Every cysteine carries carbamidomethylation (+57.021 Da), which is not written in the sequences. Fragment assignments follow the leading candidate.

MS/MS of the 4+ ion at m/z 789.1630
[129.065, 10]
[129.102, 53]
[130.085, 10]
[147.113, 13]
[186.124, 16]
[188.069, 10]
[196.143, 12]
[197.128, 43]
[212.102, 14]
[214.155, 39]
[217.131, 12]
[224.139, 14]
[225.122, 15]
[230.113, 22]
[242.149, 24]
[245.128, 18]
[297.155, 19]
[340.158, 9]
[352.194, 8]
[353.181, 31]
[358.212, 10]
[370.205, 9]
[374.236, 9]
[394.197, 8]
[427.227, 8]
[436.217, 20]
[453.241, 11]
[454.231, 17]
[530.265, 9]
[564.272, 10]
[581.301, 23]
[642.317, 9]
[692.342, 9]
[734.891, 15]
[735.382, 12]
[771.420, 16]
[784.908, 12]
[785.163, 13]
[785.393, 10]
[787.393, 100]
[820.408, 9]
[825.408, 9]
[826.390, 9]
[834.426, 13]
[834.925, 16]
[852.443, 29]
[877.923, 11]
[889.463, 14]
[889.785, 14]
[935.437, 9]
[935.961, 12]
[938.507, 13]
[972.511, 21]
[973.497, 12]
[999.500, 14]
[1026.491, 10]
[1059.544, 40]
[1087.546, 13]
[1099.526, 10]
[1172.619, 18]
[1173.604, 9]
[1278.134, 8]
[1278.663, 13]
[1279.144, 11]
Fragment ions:
147.113,y1+ +K
374.236,y3+ +QV
787.393,y8+
394.197,y8++
972.511,y10+ +GK
1059.544,y11+ +S
530.265,y11++
1172.619,y12+ +I
734.891,y15++ +PAQ
820.408,y17++ +GN
877.923,y18++ +D
935.437,y19++ +D
999.500,y20++ +K
1278.134,y25++
852.443,y25+++
242.149,b2+ +QL
370.205,b3+ +Q
129.102,y1-H2O+
130.085,y1-NH3+
642.317,y13-NH3++
224.139,b2-H2O+
225.122,b2-NH3+
352.194,b3-H2O+
353.181,b3-NH3+
453.241,b4-H2O+
454.231,b4-NH3+
581.301,b5-H2O+
825.408,b7-H2O+
826.390,b7-NH3+
938.507,b8-H2O+
834.426,b15-H2O++
834.925,b15-NH3++
214.155,a2+
784.908,precursor-NH3++++
186.124,internal-GK
212.102,internal-NP
217.131,internal-PF-CO
230.113,internal-QT
245.128,internal-PF
297.155,internal-PAQ
340.158,internal-GNPA
358.212,internal-PFI
785.163,precursor-NH3++++ iso1
Leading candidate: QLQTQPFISIKDDGNPAQISGKPGGSDQVK
Assignment confidence: 90%
Chemical formula: C136H221N39O47
Error: +4.0 ppm
Explained intensity: 74%
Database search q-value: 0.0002
Measured neutral mass: 3152.623 Da
Order not shown by the fragments: Q1-L2, T4-Q5, P6-I10, G14-N15, P16-Q18, G21-K22, P23-D27, Q28-V29

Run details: The digestion used trypsin. Which instrument and fragmentation? Q Exactive and HCD.